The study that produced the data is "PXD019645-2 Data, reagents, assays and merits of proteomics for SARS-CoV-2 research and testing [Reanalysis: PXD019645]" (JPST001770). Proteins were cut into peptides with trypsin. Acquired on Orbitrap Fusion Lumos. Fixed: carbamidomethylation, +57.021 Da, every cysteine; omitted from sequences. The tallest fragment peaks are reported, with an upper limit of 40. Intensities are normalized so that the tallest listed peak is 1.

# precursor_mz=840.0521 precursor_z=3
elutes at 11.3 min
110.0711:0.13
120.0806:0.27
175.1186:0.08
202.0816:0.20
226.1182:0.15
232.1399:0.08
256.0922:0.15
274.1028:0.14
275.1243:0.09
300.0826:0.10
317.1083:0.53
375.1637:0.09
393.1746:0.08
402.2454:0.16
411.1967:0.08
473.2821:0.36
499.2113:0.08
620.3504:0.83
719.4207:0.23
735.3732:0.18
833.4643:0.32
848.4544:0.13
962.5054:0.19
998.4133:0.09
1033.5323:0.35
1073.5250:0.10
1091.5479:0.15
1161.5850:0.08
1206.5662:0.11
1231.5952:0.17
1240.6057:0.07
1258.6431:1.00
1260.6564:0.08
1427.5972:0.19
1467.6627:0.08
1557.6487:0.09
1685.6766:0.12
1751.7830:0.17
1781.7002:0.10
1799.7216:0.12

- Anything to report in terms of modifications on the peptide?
  No, there is none to report.

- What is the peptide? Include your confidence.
  SNDISIHHFTCDEENVFAAVGR (prob. 0.99)

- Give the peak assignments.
  175.1186 y1; 232.1399 y2; 402.2454 y4; 473.2821 y5; 620.3504 y6; 719.4207 y7; 833.4643 y8; 962.5054 y9; 1091.5479 y10; 1206.5662 y11; 1467.6627 y13; 1751.7830 y15; 202.0816 b2; 317.1083 b3; 1427.5972 b12; 1685.6766 b14; 1799.7216 b15; 1073.5250 y10-H2O; 300.0826 b3-NH3; 499.2113 b5-H2O; 1781.7002 b15-H2O; 275.1243 internal HH; 110.0711 Imm-H; 120.0806 Imm-F

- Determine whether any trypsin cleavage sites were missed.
  There are none.